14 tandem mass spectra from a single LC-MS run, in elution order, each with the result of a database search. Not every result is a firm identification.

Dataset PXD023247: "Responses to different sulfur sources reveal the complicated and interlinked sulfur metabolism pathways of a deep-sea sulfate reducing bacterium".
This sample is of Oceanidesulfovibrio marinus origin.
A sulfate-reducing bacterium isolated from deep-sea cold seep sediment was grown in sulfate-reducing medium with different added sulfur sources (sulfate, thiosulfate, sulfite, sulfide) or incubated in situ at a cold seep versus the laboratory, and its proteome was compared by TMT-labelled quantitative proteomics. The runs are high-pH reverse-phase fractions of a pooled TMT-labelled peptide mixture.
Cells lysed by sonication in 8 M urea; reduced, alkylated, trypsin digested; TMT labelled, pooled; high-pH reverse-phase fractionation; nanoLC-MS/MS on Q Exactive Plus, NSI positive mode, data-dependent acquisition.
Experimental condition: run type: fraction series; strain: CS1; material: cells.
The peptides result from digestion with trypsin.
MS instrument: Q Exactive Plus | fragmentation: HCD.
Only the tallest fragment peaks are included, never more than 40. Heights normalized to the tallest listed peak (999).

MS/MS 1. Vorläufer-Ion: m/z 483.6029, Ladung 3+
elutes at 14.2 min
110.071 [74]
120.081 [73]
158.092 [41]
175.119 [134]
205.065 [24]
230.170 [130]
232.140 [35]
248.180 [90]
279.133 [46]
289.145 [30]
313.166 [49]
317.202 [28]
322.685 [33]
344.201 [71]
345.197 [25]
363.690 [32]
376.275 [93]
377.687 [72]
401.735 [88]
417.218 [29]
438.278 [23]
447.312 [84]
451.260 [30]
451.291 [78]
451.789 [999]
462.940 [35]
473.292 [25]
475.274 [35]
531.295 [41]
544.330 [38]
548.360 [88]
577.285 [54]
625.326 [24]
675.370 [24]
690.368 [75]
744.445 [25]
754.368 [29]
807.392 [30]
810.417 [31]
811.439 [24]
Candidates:
1. [TMT6plex]-HSGNEFTAK[TMT6plex] 0.99
Peak identities:
intact tag: 230.170
y1: 376.275
y3: 548.360
y2: 447.312
H immonium: 110.071
F immonium: 120.081
b5^2: 377.687
b4^2: 313.166
b5: 754.368
b4: 625.326

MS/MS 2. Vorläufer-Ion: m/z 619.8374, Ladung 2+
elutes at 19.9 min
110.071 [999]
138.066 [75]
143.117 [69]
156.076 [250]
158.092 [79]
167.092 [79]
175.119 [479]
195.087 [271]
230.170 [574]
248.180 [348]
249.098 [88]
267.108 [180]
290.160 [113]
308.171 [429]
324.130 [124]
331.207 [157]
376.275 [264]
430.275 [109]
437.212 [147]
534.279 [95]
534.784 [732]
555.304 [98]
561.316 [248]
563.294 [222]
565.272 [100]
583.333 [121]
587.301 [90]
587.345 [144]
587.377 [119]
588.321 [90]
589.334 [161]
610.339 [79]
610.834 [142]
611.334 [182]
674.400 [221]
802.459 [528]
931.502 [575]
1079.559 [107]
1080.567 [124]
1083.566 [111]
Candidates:
1. LGHEQLMVGVR 0.99
Peak identities:
H immonium: 110.071
y9^2: 534.784
y8: 931.502
y7: 802.459
y1: 175.119
b3: 308.171
internal GH: 195.087
y5: 561.316
y10^2: 563.294
y6: 674.400
p-18^2 iso1: 611.334
internal HE: 267.108
y3: 331.207
b4: 437.212
p-18^2: 610.834
internal GHE: 324.130
b3-18: 290.160
y4: 430.275
b5: 565.272
internal HE-18: 249.098
y1-17: 158.092
internal GH-28: 167.092
a2: 143.117

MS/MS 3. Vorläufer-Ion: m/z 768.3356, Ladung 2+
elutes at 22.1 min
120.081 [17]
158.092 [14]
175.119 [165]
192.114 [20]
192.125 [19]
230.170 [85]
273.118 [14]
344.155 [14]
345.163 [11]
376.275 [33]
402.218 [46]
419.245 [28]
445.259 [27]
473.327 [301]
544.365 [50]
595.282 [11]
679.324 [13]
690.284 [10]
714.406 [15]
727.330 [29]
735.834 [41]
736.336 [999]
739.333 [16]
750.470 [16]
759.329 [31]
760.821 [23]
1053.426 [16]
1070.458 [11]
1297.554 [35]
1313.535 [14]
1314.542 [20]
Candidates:
1. [TMT6plex]-GDW[Dioxidation]SM[Oxidation]SSFADR 0.40
Peak identities:
p-64^2: 736.336
y1: 175.119
intact tag: 230.170
b2: 402.218
b10-64: 1297.554
p-18^2: 759.329
F immonium: 120.081
y1-17: 158.092
y3-17: 344.155
y2-17: 273.118
y5: 595.282
y9-64: 1070.458

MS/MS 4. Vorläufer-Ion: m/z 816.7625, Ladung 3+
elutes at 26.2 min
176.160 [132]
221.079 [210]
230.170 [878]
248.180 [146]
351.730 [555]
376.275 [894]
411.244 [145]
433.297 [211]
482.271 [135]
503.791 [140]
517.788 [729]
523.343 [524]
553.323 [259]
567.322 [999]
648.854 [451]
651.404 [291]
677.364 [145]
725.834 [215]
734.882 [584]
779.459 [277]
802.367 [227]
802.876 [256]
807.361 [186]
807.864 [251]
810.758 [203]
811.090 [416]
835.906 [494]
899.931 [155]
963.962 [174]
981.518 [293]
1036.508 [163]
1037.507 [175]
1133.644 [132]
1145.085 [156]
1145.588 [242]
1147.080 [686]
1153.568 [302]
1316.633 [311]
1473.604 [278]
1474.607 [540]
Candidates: not identified

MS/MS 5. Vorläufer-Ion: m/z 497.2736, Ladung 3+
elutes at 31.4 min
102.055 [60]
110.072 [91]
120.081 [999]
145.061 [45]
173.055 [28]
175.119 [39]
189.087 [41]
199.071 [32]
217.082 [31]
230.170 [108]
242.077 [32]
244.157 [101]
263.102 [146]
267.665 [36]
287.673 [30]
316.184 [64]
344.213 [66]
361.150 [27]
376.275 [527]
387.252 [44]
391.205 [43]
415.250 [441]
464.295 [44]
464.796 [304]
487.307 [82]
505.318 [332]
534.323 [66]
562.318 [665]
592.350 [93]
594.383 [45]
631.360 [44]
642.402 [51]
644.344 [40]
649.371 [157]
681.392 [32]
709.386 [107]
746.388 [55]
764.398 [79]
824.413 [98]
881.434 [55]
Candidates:
1. [TMT6plex]-MVPAPDGSEK[TMT6plex] picked at isotope +1 0.75
Peak identities:
y1: 376.275
y2: 505.318
y4: 649.371
intact tag: 230.170
y2-18^2: 244.157
y3: 592.350
y2-18: 487.307
y5: 764.398
y4-18^2: 316.184
E immonium: 102.055
y5-18: 746.388
y4-18: 631.360
y3-18^2: 287.673

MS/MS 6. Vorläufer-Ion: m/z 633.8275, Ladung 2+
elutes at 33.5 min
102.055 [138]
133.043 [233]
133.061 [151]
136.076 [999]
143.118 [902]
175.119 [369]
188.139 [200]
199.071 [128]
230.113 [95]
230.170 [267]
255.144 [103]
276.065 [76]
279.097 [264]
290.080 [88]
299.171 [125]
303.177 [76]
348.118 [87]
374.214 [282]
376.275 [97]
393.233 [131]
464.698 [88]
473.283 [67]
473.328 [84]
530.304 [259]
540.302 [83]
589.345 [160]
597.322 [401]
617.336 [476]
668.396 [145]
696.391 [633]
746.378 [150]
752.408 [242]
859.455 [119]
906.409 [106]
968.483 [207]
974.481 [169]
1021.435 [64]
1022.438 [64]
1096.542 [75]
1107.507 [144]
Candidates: unassigned

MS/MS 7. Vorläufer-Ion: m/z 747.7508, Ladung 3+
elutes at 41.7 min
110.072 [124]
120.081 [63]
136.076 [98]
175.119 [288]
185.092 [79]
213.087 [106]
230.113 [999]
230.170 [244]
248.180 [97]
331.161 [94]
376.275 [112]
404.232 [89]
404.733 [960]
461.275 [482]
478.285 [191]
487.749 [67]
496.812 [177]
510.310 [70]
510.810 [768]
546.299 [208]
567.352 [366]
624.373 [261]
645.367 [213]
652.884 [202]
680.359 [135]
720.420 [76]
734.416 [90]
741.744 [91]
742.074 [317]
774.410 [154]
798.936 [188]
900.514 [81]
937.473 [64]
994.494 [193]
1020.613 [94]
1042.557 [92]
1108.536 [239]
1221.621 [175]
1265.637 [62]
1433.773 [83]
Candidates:
1. [TMT6plex]-ARAYDLVINGYEVGGGSIR picked at isotope +2 0.90
Peak identities:
y1: 175.119
intact tag: 230.170
y11: 1108.536
y7: 645.367
y6: 546.299
y10: 994.494
y12: 1221.621
y8: 774.410
Y immonium: 136.076
y14: 1433.773
y9: 937.473

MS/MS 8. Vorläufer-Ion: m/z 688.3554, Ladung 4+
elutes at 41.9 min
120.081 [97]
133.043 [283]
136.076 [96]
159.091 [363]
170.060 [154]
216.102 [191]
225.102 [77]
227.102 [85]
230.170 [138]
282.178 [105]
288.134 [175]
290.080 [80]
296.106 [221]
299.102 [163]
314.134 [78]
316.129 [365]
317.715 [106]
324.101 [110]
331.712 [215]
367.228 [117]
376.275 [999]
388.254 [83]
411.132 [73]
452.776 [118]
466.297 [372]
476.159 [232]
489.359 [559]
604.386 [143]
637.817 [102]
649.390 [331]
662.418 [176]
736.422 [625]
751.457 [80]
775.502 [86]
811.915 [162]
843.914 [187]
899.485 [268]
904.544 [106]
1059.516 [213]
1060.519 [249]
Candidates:
1. [TMT6plex]-HVPVIEC[Carbamidomethyl]PESVPAGEM[Oxidation]FDIK[TMT6plex] with a sodium ion in place of a proton (+21.982 Da); the site is not settled 0.90
Peak identities:
y1: 376.275
y2: 489.359
b2: 466.297
C(cam) immonium: 133.043
b4^2: 331.712
y13^2: 843.914
b4: 662.418
y13-64^2: 811.915
y3: 604.386
intact tag: 230.170
b6^2: 452.776
b1: 367.228
b6: 904.544
b3^2: 282.178
y9^2: 637.817
F immonium: 120.081
b5: 775.502
internal PE: 227.102
b5^2: 388.254
internal EC[Carbamidomethyl]: 290.080
y4: 751.457
internal PES: 314.134

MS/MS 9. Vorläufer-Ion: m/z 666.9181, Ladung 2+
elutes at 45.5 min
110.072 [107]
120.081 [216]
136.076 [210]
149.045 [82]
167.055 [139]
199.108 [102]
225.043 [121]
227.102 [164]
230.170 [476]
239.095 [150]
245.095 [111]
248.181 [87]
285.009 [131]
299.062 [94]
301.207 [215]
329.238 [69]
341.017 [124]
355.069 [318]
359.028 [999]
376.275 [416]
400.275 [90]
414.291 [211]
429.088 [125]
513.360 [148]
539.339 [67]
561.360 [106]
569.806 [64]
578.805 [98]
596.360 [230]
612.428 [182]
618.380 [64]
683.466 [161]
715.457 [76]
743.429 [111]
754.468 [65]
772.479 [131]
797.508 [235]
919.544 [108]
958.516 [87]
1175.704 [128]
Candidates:
1. [TMT6plex]-ALFGPLEK[TMT6plex] 0.99
Peak identities:
intact tag: 230.170
y1: 376.275
F immonium: 120.081
b1: 301.207
b2: 414.291
y5: 772.479
y6: 919.544
b3: 561.360
y4: 715.457
y5-18: 754.468
b4: 618.380

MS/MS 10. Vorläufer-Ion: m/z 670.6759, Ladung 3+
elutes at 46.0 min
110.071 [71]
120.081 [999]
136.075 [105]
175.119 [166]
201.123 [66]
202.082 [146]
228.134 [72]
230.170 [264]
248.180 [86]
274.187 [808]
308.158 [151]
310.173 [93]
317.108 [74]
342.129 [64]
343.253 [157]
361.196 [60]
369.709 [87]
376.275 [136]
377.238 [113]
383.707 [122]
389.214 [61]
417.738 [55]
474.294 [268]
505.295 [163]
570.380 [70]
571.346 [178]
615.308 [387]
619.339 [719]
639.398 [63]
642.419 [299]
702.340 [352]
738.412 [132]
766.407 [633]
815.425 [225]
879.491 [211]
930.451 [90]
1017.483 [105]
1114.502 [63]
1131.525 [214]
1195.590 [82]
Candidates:
1. [TMT6plex]-FQNFINSDLSPEDVR 0.99
Peak identities:
F immonium: 120.081
y2: 274.187
b3: 619.339
b4: 766.407
y5: 615.308
y6: 702.340
intact tag: 230.170
y7: 815.425
y10: 1131.525
b5: 879.491
y1: 175.119
b2: 505.295
y5^2: 308.158
internal NS: 202.082
a4: 738.412
b1: 377.238
y9: 1017.483
y8: 930.451
b8: 1195.590
internal NSD: 317.108
internal IN: 228.134
internal LS: 201.123
internal PED: 342.129
y10-17: 1114.502
y3: 389.214

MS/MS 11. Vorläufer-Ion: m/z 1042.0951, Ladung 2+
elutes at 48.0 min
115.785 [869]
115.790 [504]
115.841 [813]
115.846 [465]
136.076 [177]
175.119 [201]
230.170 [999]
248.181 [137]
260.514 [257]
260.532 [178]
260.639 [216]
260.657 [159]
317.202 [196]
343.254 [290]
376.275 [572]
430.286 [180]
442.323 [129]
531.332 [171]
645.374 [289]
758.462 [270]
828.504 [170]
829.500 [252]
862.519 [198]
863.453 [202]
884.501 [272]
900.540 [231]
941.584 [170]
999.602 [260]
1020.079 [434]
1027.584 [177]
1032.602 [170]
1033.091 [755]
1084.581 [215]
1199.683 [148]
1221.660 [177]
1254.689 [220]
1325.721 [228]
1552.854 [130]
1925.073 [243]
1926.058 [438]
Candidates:
1. [TMT6plex]-SLTNLAAVAEAGGTSLK[TMT6plex] with a sodium ion in place of a proton (+21.982 Da) (unlocalised) 0.90
Peak identities:
intact tag: 230.170
p-18^2: 1033.091
y1: 376.275
b4: 645.374
b5: 758.462
b8: 999.602
b6: 829.500
b7: 900.540
y12: 1325.721
y11: 1254.689
y9: 1084.581
y7: 862.519
b1: 317.202
b2: 430.286
b10: 1221.660
b3: 531.332
y14: 1552.854

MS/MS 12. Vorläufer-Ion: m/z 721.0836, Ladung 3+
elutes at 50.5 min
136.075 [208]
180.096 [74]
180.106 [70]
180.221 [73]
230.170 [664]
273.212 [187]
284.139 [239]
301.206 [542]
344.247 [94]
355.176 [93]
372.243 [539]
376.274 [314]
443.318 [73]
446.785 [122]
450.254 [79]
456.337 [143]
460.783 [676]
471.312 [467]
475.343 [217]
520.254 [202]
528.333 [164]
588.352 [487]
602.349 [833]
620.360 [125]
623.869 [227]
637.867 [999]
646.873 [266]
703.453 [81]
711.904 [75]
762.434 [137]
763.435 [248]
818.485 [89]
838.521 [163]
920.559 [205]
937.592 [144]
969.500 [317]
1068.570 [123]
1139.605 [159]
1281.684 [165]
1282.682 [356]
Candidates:
1. [TMT6plex]-LIPVGEVYNQDDLVK[TMT6plex] picked at isotope +1 0.90
Peak identities:
intact tag: 230.170
y1: 376.274
y2: 475.343
Y immonium: 136.075
b6: 838.521
b7: 937.592
b2: 456.337
y5: 818.485
y4: 703.453

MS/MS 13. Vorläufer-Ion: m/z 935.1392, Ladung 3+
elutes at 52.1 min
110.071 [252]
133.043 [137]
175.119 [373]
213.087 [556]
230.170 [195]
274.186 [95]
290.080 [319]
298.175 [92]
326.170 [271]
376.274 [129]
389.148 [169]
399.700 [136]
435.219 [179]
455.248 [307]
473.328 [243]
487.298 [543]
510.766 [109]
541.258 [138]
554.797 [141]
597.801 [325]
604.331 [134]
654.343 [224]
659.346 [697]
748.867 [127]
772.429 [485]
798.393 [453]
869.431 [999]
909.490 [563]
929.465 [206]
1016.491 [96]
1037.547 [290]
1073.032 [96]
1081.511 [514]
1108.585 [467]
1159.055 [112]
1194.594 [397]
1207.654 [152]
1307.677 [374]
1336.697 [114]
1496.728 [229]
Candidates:
1. [TMT6plex]-PNNQDAPDLIC[Carbamidomethyl]EVAQHLGDNVVR 0.99
Peak identities:
b6: 869.431
y6: 659.346
y8: 909.490
internal PD: 213.087
y4: 487.298
b8: 1081.511
y7: 772.429
y10: 1108.585
b5: 798.393
b9: 1194.594
b10: 1307.677
y1: 175.119
internal C[Carbamidomethyl]E: 290.080
y8^2: 455.248
y9: 1037.547
internal PDL: 326.170
H immonium: 110.071
y13: 1496.728
p-17^3: 929.465
intact tag: 230.170
internal C[Carbamidomethyl]EV: 389.148
y11: 1207.654
y10^2: 554.797
C(cam) immonium: 133.043
y11^2: 604.331
y13^2: 748.867
y12: 1336.697
b19^2: 1159.055
y9-17^2: 510.766
b16^2: 1016.491
b17^2: 1073.032
y2: 274.186

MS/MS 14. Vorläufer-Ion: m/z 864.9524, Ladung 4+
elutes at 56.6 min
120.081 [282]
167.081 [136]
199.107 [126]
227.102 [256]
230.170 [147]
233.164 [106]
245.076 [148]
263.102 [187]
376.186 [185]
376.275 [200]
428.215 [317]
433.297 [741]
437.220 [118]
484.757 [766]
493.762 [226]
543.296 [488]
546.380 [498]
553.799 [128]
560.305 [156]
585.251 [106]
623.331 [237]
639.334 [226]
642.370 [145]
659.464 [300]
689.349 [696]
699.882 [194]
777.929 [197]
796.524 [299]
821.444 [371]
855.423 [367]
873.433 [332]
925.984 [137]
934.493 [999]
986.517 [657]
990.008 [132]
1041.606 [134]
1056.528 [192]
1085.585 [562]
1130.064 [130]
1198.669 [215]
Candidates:
1. [TMT6plex]-MAQEPSLVLFDEPESGVDLENMHLIGK[TMT6plex] 0.99
Peak identities:
y15^2: 934.493
y2: 433.297
b4: 689.349
b7: 986.517
b8: 1085.585
y3: 546.380
y13^2: 821.444
b6-18: 855.423
b6: 873.433
y4: 659.464
y5: 796.524
F immonium: 120.081
internal EP: 227.102
y15^3: 623.331
b9: 1198.669
y1: 376.275
y12^2: 777.929
y10^2: 699.882
y17^2: 1056.528
internal FD: 263.102
internal LFD: 376.186
b3: 560.305
internal DE: 245.076
intact tag: 230.170
y9^2: 642.370
y15-17^2: 925.984
y7: 1041.606
y16-18^2: 990.008
y18^2: 1130.064
internal EP-28: 199.107
internal PESGVD: 585.251